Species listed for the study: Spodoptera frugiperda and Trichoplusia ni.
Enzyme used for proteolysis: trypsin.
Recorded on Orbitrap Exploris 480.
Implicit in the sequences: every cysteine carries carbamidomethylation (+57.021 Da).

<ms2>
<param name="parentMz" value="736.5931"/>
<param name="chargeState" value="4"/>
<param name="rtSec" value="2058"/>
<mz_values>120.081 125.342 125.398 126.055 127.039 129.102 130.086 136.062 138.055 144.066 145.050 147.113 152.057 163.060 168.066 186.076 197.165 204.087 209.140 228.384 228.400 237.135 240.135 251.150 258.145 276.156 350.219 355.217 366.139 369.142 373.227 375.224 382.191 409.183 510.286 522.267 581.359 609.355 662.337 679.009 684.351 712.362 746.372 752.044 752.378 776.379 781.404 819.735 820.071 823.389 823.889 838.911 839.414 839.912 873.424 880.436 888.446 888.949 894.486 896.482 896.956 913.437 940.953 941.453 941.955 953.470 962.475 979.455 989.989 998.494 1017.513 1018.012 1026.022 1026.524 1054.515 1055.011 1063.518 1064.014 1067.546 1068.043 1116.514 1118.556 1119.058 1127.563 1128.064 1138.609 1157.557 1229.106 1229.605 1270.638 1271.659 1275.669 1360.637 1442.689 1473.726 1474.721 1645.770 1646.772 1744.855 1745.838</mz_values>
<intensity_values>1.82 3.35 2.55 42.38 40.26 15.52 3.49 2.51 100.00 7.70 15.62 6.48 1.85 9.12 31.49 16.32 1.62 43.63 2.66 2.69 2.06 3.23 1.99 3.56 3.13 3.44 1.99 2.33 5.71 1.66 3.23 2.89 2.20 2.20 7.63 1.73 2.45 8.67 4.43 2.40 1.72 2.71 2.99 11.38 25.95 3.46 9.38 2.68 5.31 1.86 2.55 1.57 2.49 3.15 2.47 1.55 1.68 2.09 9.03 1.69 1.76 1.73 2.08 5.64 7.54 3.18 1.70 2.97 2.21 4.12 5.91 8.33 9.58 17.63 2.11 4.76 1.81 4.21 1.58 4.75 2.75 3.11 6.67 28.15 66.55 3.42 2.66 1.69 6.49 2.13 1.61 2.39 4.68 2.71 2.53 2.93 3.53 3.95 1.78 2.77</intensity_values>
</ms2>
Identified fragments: 147.113 is y1 +K | 276.156 is y2 +E | 375.224 is y3 +V | 662.337 is y6 +GTE | 776.379 is y7 +N | 913.437 is y8 +H | 1157.557 is y10 +PF | 1270.638 is y11 +L | 1442.689 is y13 +GD | 839.912 is y15^2 +HV | 373.227 is b3 +KMI | 510.286 is b4 +H | 609.355 is b5 +V | 781.404 is b7 +GD | 894.486 is b8 +L | 1138.609 is b10 +PF | 1275.669 is b11 +H | 838.911 is b15^2 | 888.446 is b16^2 +V | 129.102 is y1-H2O | 130.086 is y1-NH3 | 258.145 is y2-H2O | 953.470 is y17-NH3^2 | 355.217 is b3-H2O | 581.359 is a5 | 138.055 is oxonium HexNAc fragment | 144.066 is oxonium HexNAc fragment | 168.066 is oxonium HexNAc-2H2O | 186.076 is oxonium HexNAc-H2O | 204.087 is oxonium HexNAc | 366.139 is oxonium HexHexNAc | 684.351 is Y0^3 | 752.044 is Y1^3 | 819.735 is Y2^3 | 1026.022 is Y0^2 | 1127.563 is Y1^2 | 1229.106 is Y2^2 | 209.140 is internal HV-CO | 237.135 is internal HV | 251.150 is internal IH | 350.219 is internal IHV | 382.191 is internal MIH | 409.183 is internal HVGD | 120.081 is immonium F | 752.378 is Y1^3 iso1 | 820.071 is Y2^3 iso1 | 839.414 is b15^2 iso1 | 888.949 is b16^2 iso1 | 1026.524 is Y0^2 iso1 | 1128.064 is Y1^2 iso1
Candidates:
#1 KMIHVGDLPFHN[Glycan:HexNAc2Hex3]GTEVEK (90%)
Elemental formula: C125H199N27O52S; Monoisotopic mass: 2942.3478 Da; Explained intensity: 67%; Cleavages seen: 11 of 17; Measured neutral mass: 2942.343 Da; Residues the ladder does not order: K1-I3, G6-D7, P9-F10, G13-E15